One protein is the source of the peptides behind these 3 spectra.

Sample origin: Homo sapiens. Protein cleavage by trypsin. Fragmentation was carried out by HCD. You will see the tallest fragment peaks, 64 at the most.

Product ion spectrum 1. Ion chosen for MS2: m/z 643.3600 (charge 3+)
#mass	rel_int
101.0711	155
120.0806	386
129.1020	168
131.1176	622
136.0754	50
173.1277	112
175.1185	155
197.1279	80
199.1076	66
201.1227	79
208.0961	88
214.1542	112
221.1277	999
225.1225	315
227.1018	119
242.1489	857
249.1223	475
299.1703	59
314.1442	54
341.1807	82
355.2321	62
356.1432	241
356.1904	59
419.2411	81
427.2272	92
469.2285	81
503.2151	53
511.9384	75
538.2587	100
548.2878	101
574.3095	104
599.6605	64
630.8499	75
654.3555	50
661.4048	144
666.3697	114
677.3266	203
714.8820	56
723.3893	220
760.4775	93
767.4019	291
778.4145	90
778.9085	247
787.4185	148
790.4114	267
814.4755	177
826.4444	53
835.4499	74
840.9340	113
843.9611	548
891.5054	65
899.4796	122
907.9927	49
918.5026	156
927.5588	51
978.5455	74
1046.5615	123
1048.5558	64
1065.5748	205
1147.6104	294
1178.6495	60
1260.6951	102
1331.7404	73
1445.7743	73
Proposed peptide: LQLQNALTQKLEEMLR (99%)
Peaks accounted for:
242.1489  b2
843.9611  y14(2+)
225.1225  b2-NH3
1147.6104  y9
790.4114  y6
778.9085  y13-NH3(2+)
723.3893  y12(2+)
677.3266  y5
918.5026  y7
101.0711  Imm-Q
175.1185  y1
787.4185  y13(2+)
1046.5615  y8
899.4796  y15-NH3(2+)
666.3697  y11(2+)
214.1542  a2
574.3095  y9(2+)
1260.6951  y10
548.2878  y4
427.2272  LQNA internal
778.4145  y13-H2O(2+)
419.2411  y3
630.8499  y10(2+)
835.4499  y14-NH3(2+)
1331.7404  y11
1445.7743  y12
355.2321  b3
299.1703  NAL internal
356.1904  LQN internal
714.8820  y12-NH3(2+)
314.1442  QNA internal
503.2151  LEEM internal
907.9927  y15(2+)

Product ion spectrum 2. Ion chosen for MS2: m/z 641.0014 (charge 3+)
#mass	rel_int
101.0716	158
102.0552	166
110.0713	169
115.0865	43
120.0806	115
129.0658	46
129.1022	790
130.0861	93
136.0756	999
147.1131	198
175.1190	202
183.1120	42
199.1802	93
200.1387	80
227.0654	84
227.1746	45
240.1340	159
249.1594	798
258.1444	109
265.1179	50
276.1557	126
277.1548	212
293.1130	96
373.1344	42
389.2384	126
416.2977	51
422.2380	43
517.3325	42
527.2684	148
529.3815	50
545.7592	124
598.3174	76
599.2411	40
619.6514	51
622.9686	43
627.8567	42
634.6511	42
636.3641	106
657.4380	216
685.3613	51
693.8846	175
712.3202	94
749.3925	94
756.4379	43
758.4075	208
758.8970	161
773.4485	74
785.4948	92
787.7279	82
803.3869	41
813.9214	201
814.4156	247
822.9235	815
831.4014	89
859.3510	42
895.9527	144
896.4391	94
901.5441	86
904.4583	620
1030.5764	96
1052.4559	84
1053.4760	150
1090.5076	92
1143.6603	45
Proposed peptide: IYEEDQLEKQQKLEK (99%)
Peaks accounted for:
136.0756  Imm-Y
822.9235  y13(2+)
249.1594  a2
129.1022  y1-H2O
904.4583  y14(2+)
814.4156  b13-H2O(2+)
277.1548  b2
758.4075  y12(2+)
813.9214  y13-H2O(2+)
147.1131  y1
693.8846  y11(2+)
102.0552  Imm-E
101.0716  Imm-Q
895.9527  y14-NH3(2+)
276.1557  y2
389.2384  y3
258.1444  y2-H2O
636.3641  y10(2+)
293.1130  YE internal
1030.5764  y8
749.3925  y12-H2O(2+)
130.0861  y1-NH3
901.5441  y7
773.4485  y6
685.3613  y11-NH3(2+)
265.1179  YE-CO internal
1143.6603  y9
756.4379  y6-NH3
627.8567  y10-NH3(2+)
517.3325  y4
373.1344  EDQ internal

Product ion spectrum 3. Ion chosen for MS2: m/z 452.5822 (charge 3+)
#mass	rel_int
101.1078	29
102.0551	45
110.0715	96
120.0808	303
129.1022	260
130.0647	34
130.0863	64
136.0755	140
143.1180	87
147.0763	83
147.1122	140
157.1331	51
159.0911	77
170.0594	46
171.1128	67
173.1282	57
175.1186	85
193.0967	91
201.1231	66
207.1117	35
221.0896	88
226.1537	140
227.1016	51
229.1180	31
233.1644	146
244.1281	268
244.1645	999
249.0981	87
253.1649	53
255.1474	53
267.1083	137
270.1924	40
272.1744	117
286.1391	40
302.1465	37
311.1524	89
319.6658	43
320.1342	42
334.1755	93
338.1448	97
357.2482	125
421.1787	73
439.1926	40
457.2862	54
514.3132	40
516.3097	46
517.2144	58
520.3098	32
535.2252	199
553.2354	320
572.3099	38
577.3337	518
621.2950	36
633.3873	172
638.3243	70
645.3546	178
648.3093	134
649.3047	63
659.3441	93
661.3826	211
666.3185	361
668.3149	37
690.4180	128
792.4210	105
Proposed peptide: EHATNLLGYLPK (99%)
Peaks accounted for:
244.1645  y2
577.3337  y5
666.3185  b6
553.2354  b5
129.1022  y1-H2O
535.2252  b5-H2O
147.1122  y1
226.1537  y2-H2O
136.0755  Imm-Y
267.1083  b2
648.3093  b6-H2O
690.4180  y6
357.2482  y3
338.1448  b3
110.0715  Imm-H
334.1755  LGY internal
193.0967  GY-CO internal
221.0896  GY internal
143.1180  LG-CO internal
249.0981  b2-H2O
421.1787  b4-H2O
638.3243  a6
171.1128  LG internal
130.0863  y1-NH3
102.0551  a1
320.1342  b3-H2O
439.1926  b4
520.3098  y4
101.1078  Imm-K

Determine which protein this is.
Meiosis-specific nuclear structural protein 1 (MNS1, Q8NEH6).

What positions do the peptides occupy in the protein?
IYEEDQLEKQQKLEK (223-237), LQLQNALTQKLEEMLR (296-311), EHATNLLGYLPK (454-465).

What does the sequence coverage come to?
Coverage by residue: 43 of 495 (9%).